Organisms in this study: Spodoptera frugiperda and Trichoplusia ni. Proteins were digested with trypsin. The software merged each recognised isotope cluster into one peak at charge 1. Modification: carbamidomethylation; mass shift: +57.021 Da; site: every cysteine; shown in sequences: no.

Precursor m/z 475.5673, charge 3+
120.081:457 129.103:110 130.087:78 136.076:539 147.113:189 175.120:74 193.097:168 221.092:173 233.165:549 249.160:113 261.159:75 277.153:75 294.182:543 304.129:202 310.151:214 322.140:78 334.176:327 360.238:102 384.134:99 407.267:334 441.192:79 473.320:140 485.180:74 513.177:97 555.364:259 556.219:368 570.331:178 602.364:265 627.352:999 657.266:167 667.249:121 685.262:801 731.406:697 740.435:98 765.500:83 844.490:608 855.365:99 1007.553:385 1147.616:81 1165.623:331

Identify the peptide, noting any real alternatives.
ATHMDELGYLFK
Assignment confidence: almost certain, 99%
Also possible: none in contention

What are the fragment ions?
imm(F) = 120.081, y1-H2O+ = 129.103, y1-NH3+ = 130.087, imm(Y) = 136.076, y1+ = 147.113, int(GY-CO) = 193.097, int(GY) = 221.092, int(LF-CO) = 233.165, int(LF) = 261.159, y2-NH3+ = 277.153, y2+ = 294.182, b3+ = 310.151, int(LGY) = 334.176, int(HMD) = 384.134, y3+ = 407.267, b4+ = 441.192, int(THMD) = 485.180, int(HMDE) = 513.177, b5+ = 556.219, y4+ = 570.331, y5+ = 627.352, a6+ = 657.266, b6-H2O+ = 667.249, b6+ = 685.262, y6+ = 740.435, b8+ = 855.365

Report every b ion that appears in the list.
b3, b4, b5, b6 and b8.

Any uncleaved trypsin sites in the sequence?
Zero missed sites.

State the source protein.
Juvenile hormone esterase-like isoform X1 (LOC113498447, A0A7E5W0T6, Trichoplusia ni), residues 443 to 454.